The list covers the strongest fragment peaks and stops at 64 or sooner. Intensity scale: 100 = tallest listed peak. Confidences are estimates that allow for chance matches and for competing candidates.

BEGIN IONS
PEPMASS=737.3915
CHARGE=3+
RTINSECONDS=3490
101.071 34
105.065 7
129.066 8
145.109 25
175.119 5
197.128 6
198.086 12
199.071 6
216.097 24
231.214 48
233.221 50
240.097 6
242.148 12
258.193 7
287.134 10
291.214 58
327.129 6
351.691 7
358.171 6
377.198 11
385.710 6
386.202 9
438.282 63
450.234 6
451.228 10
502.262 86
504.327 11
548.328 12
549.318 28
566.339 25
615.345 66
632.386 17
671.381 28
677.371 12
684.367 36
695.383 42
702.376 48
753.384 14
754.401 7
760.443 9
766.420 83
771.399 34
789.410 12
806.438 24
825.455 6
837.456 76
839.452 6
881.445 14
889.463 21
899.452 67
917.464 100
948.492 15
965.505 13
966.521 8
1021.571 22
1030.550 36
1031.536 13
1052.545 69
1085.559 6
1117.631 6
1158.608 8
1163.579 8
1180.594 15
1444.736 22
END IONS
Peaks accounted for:
291.214 y1+
438.282 y2+
566.339 y3+
695.383 y4+
766.420 y5+
837.456 y6+
965.505 y7+
1052.545 y8+
1180.594 y9+
258.193 b1+
502.262 b3+
615.345 b4+
702.376 b5+
789.410 b6+
917.464 b7+
1030.550 b8+
1158.608 b9+
1444.736 b12+
548.328 y3-H2O+
549.318 y3-NH3+
677.371 y4-H2O+
948.492 y7-NH3+
1163.579 y9-NH3+
684.367 b5-H2O+
771.399 b6-H2O+
899.452 b7-H2O+
198.086 internal SQ-H2O
216.097 internal SQ
242.148 internal QL
287.134 internal SQA
358.171 internal SQAA
101.071 imm. Q
145.109 whole tag
Assignment: [+144.1021]-IEDLSSQLQSQAAEQFK[+144.1021]
Confidence in the match: secure
Other contenders: none close
PTMs: an iTRAQ 4-plex tag on the N-terminus and an iTRAQ 4-plex tag on K17; Chemical formula: C90[13C]6H156N24[15N]2O33; Theoretical neutral mass: 2209.1470 Da; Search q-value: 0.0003; Neutral mass: 2209.153 Da; Stretches of unproven order: E2-D3
Apparently also in the isolation window: [+144.1021]-VFLQQQC[+45.9877]SPVAM[+15.9949]PQSLAR [z=3] - y1+ 175.119, b3+ 504.327, b4+ 632.386, y6+ 671.381, b5+ 760.443

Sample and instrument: Organisms in this study: Triticum aestivum and Triticum turgidum subsp. durum. Conditions of this sample: material: wholemeal flour (grain); extract: total extractable protein (50% 1-propanol, Tris-HCl, DTT), tryptic peptides; itraq mix: control cultivar (114, 116) and ATI-silenced line (115, 117). The proteins were cleaved with trypsin. Spectra from Q Exactive HF.